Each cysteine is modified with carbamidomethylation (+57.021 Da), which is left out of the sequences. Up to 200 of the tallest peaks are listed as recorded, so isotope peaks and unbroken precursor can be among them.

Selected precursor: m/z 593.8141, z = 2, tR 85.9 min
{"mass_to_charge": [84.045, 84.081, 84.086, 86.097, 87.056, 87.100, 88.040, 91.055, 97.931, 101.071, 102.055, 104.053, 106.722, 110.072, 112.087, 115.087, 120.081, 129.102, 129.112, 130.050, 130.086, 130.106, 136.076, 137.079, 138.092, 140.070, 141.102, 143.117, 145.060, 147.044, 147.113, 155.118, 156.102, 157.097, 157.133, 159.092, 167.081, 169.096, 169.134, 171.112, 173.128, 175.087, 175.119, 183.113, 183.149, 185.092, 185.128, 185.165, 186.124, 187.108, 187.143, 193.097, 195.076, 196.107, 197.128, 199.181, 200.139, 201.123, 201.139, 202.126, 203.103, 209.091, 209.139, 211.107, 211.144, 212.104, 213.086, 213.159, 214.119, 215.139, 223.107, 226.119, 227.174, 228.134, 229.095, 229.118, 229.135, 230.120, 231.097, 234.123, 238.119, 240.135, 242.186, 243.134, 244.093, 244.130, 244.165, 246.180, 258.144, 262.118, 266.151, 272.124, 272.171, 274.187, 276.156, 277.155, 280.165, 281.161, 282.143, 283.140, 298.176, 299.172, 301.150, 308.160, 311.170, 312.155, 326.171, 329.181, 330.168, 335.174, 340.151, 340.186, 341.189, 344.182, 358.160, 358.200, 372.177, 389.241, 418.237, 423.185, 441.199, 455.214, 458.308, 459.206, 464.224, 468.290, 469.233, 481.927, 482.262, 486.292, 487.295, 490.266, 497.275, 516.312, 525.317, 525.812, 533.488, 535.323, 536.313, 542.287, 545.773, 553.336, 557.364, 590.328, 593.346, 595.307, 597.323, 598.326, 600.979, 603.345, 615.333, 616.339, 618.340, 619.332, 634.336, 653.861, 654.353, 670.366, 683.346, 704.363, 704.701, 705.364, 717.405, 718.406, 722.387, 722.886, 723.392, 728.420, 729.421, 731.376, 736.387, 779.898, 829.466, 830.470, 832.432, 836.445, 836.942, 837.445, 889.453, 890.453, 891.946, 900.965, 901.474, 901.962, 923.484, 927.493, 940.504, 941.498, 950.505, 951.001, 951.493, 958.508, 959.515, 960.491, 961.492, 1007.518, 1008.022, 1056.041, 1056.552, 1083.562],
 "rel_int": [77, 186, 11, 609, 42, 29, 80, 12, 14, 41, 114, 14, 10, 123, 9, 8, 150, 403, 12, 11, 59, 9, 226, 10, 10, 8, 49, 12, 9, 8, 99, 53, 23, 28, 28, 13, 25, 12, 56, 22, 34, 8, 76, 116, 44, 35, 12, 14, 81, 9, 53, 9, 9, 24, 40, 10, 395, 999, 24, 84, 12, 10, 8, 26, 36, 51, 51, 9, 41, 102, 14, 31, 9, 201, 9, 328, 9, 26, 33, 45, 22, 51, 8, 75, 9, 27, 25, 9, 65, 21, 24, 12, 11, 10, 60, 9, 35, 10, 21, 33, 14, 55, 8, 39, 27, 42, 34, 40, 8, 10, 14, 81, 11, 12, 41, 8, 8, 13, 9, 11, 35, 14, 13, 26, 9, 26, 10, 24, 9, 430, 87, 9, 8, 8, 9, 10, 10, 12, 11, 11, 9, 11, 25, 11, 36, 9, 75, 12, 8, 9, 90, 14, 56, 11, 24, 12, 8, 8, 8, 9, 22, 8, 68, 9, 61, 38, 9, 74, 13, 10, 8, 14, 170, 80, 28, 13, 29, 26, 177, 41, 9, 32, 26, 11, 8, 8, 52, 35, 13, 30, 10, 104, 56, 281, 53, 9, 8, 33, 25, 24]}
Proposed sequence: DLETLEPLEK, 0.99
Chemical formula: C52H87N11O20 | Monoisotopic mass: 1185.6129 Da | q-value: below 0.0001 | From protein: Acidic leucine-rich nuclear phosphoprotein 32 family member A (NEMVEDRAFT_v1g104042, A7S469) | Observed mass: 1185.614 Da
Marked peaks: immonium E-H2O (84.045) | immonium K-NH3 (84.081) | immonium L/I (86.097) | immonium L/I iso1 (87.100) | a1+ (88.040) | immonium E (102.055) | y1-H2O+ (129.102) | y1-NH3+ (130.086) | y1+ (147.113) | internal-PL-CO (183.149) | internal-TL-CO (187.143) | internal-TL-H2O (197.128) | a2+ (201.123) | a2+ iso1 (202.126) | internal-ET-CO (203.103) | b2-H2O+ (211.107) | internal-PL (211.144) | internal-ET-H2O (213.086) | internal-TL (215.139) | b2+ (229.118) | b2+ iso1 (230.120) | internal-ET (231.097) | internal-LE (243.134) | y2-H2O+ (258.144) | y2+ (276.156) | internal-LET-H2O (326.171) | a3+ (330.168) | b3-H2O+ (340.151) | internal-LEP (340.186) | internal-LEP iso1 (341.189) | internal-LET (344.182) | b3+ (358.160) | y3+ (389.241) | b4-H2O+ (441.199) | b4+ (459.206) | y4+ (486.292) | y4+ iso1 (487.295) | y5-H2O+ (597.323) | y5-H2O+ iso1 (598.326) | y5+ (615.333) | y5+ iso1 (616.339) | y6+ (728.420) | y6+ iso1 (729.421) | y7+ (829.466) | y7+ iso1 (830.470) | y8-H2O+ (940.504) | y8+ (958.508) | y8+ iso1 (959.515)

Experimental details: Source species: Nematostella vectensis. The protease used was trypsin. Run on Q Exactive, fragmented with HCD.